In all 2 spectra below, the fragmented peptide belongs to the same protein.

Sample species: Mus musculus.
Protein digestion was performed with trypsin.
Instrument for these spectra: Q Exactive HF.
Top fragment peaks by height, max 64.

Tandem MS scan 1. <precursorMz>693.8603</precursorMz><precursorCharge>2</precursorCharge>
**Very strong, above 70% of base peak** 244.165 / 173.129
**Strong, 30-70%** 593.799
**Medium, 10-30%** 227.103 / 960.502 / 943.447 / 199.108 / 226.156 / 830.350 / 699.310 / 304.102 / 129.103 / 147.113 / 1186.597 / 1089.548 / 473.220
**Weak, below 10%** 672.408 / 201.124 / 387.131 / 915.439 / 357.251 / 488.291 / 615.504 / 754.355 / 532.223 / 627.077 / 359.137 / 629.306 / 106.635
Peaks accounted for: {"y1 +K": 147.113, "y2 +P": 244.165, "y3 +L": 357.251, "y4 +M": 488.291, "y5 +K[Propionyl]": 672.408, "y7 +C[Carbamidomethyl]Q": 960.502, "y8 +E": 1089.548, "y9 +P": 1186.597, "y9^2": 593.799, "b2 +SI": 201.124, "y1-H2O": 129.103, "y2-H2O": 226.156, "a2": 173.129, "int(PE-CO)": 199.108, "int(PE)": 227.103, "int(PEC[Carbamidomethyl])": 387.131, "int(C[Carbamidomethyl]QK[Propionyl])": 473.220, "int(PEC[Carbamidomethyl]QK[Propionyl])": 699.310, "int(PEC[Carbamidomethyl]QK[Propionyl]M)": 830.350}
Putative IDs:
1. SIPEC[Carbamidomethyl]QK[Propionyl]MLPK, probability 90%

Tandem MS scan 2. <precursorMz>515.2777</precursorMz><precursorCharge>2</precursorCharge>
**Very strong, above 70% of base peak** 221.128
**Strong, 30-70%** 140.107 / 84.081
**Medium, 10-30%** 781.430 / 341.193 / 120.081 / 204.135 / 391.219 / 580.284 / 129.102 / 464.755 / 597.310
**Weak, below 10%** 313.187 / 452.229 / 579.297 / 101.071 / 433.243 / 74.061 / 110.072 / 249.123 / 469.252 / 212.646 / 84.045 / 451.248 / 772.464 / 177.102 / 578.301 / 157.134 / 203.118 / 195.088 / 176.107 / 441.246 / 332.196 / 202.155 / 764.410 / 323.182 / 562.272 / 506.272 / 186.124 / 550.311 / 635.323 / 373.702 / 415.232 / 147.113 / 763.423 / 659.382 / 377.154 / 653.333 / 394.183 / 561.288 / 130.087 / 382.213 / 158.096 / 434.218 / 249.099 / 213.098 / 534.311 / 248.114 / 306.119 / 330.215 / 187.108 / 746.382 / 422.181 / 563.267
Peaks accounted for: {"y1 +K": 147.113, "y2 +G": 204.135, "y3 +H": 341.193, "y4 +Q": 469.252, "y5 +Q": 597.310, "y6 +K[Propionyl]": 781.430, "y6^2": 391.219, "y7^2 +F": 464.755, "b2 +TF": 249.123, "b3 +K[Propionyl]": 433.243, "y1-H2O": 129.102, "y1-NH3": 130.087, "y2-H2O": 186.124, "y2-NH3": 187.108, "y3-H2O": 323.182, "y4-NH3": 452.229, "y5-NH3": 580.284, "y6-NH3": 764.410, "b3-H2O": 415.232, "a1": 74.061, "a2": 221.128, "precursor-H2O^2": 506.272, "int(HG)": 195.088, "int(K[Propionyl]Q)": 313.187, "int(FK[Propionyl])": 332.196, "int(QQH)": 394.183, "int(K[Propionyl]QQ)": 441.246, "int(K[Propionyl]QQH)": 578.301, "immonium Q-NH3": 84.045, "immonium K-NH3": 84.081, "immonium Q": 101.071, "immonium H": 110.072, "immonium F": 120.081}
Putative IDs:
1. TFK[Propionyl]QQHGK, probability 90%

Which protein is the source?
Citrate synthase, mitochondrial (Cs, Q9CZU6).

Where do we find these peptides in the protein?
TFKQQHGK (50-57), SIPECQKMLPK (97-107).

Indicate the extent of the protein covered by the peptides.
19 of 464 amino acid residues (4%).